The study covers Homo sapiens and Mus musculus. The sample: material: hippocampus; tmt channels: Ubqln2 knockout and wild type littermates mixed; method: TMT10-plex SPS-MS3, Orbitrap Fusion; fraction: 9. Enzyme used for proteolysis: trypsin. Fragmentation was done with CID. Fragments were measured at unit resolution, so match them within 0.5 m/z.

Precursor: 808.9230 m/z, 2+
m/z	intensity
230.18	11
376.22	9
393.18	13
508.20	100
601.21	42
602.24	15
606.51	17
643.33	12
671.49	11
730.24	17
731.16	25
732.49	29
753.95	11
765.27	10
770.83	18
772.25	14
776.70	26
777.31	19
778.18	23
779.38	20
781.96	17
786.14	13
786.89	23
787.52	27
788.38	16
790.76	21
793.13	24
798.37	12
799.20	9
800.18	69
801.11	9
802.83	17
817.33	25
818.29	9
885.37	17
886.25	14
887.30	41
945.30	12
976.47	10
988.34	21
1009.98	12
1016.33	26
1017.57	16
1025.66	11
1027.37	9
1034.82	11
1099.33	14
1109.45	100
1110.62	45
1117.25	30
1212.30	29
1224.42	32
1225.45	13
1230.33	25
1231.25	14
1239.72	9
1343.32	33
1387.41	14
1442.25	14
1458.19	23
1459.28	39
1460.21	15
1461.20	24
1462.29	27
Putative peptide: (tmt)-YDYESETLIVR (0.99)
Modifications: a TMT 6/10/11-plex tag on the N-terminus
Cleavages seen: 8 of 10
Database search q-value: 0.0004
Neutral mass: 1615.831 Da
Order not shown by the fragments: Y3-E4, V10-R11
Interpreted peaks: 393.18 b1 | 508.20 b2 | 601.21 y5 | 602.24 y5 iso1 | 643.33 a3 | 730.24 y6 | 772.25 a4 | 817.33 y7 | 818.29 y7 iso1 | 887.30 b5 | 1016.33 b6 | 1099.33 b7-H2O | 1109.45 y9 | 1110.62 y9 iso1 | 1117.25 b7 | 1212.30 b8-H2O | 1224.42 y10 | 1225.45 y10 iso1 | 1230.33 b8 | 1231.25 b8 iso1 | 1343.32 b9